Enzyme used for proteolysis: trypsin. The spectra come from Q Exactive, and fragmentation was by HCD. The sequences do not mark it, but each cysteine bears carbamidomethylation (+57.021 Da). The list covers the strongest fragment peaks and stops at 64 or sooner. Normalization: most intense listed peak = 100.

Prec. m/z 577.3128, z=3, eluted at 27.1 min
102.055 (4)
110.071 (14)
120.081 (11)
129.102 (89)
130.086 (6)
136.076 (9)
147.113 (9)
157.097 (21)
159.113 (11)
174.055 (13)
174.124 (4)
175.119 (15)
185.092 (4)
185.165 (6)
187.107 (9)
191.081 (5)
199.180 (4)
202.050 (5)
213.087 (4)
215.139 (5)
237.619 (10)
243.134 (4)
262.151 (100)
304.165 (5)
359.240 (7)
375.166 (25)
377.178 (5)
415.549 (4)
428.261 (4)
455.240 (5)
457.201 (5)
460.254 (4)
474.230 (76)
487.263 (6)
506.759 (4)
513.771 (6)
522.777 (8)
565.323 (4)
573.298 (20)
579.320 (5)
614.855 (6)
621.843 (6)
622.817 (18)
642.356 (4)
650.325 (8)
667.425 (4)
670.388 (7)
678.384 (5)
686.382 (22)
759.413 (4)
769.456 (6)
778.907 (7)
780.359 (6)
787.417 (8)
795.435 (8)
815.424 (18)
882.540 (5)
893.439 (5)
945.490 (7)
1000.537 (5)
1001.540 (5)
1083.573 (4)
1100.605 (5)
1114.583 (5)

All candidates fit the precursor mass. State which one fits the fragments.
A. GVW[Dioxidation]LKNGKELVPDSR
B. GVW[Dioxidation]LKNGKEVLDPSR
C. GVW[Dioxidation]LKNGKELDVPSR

A. Tally of matched b and y ions: 16 for A, 14 for B and 14 for C.

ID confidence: 0.90
Ion assignments: 175.119 -> y1 +R | 262.151 -> y2 +S | 377.178 -> y3 +D | 474.230 -> y4 +P | 237.619 -> y4^2 | 573.298 -> y5 +V | 686.382 -> y6 +L | 815.424 -> y7 +E | 1000.537 -> y9 +GK | 1114.583 -> y10 +N | 621.843 -> y11^2 +K | 678.384 -> y12^2 +L | 157.097 -> b2 +GV | 375.166 -> b3 +W[Dioxidation] | 522.777 -> b9^2 | 579.320 -> b10^2 +L | 457.201 -> y4-NH3 | 778.907 -> y13-NH3^2 | 513.771 -> b9-H2O^2 | 129.102 -> a2 | 185.092 -> internal-PD-CO | 213.087 -> internal-PD | 215.139 -> internal-EL-CO | 243.134 -> internal-EL | 428.261 -> internal-KNGK | 460.254 -> internal-W[Dioxidation]LK | 102.055 -> immonium E | 1001.540 -> y9+i